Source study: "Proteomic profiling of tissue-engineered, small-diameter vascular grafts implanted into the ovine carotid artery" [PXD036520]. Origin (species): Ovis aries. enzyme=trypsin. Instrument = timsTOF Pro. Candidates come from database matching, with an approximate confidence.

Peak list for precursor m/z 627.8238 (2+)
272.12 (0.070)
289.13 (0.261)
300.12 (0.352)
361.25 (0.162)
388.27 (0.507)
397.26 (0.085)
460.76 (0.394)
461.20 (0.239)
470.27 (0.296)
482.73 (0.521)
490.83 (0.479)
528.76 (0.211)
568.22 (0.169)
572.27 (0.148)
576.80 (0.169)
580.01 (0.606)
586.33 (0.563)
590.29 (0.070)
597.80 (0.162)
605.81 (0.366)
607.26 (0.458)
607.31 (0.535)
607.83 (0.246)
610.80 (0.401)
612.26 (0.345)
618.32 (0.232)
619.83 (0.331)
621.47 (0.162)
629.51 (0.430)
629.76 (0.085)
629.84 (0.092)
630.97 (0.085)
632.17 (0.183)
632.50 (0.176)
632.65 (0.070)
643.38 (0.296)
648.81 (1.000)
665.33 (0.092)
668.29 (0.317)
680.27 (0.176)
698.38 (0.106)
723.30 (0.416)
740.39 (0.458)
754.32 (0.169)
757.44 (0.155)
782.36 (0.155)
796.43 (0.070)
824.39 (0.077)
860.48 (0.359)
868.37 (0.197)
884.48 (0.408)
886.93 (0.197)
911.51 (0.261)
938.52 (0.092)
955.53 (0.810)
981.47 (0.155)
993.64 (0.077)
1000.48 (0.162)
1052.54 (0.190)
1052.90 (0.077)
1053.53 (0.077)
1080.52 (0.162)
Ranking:
* C[Pyro-carbamidomethyl]RPTNQQIVR [75%]
Precursor neutral mass: 1253.633 Da
Matched peaks: 643.38 y5 | 757.44 y6 | 955.53 y8 | 300.12 b2 | 612.26 b5 | 868.37 b7 | 981.47 b8 | 1080.52 b9 | 740.39 y6-NH3 | 938.52 y8-NH3 | 482.73 b8-NH3 2+ | 272.12 a2